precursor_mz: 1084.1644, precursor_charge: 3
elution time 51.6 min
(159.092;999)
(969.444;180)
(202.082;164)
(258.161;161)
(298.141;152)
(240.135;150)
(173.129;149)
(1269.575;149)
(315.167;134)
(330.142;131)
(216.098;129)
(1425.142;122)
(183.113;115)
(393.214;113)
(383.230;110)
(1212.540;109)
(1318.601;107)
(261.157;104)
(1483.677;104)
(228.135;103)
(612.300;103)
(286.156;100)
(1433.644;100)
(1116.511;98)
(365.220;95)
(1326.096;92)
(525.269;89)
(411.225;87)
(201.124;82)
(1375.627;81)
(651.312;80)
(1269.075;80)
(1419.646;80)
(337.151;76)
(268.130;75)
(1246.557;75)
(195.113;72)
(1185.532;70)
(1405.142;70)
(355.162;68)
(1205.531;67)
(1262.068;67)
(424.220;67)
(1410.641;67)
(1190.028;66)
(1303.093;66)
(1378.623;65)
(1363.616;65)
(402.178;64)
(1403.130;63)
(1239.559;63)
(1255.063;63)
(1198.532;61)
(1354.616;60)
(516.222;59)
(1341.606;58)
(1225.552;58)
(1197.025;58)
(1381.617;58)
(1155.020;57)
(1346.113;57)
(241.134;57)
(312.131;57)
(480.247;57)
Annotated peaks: y27 2+ at 1375.627; y28 2+ +V at 1425.142; b2 +(+57.02)-VA at 228.135; b3 +S at 315.167; y2-H2O at 286.156; b6-H2O at 612.300
Top hit: (+57.02)-VASSVELAVMGYNSTGNGNSNGHINSAGNSER - long shot

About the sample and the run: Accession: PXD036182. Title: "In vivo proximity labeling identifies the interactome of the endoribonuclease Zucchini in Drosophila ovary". Sampled organism(s): Drosophila melanogaster. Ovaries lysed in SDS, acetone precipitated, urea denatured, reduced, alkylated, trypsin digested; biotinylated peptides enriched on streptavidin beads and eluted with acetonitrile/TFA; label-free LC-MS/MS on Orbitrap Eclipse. Sample details: material: ovary; genotype: transgenic Zucchini-TurboID; treatment: bait: Zucchini-TurboID; extract: streptavidin-enriched biotinylated peptides. Peptides were generated by digestion with trypsin. Mass spectrometer Orbitrap Eclipse, fragmentation HCD.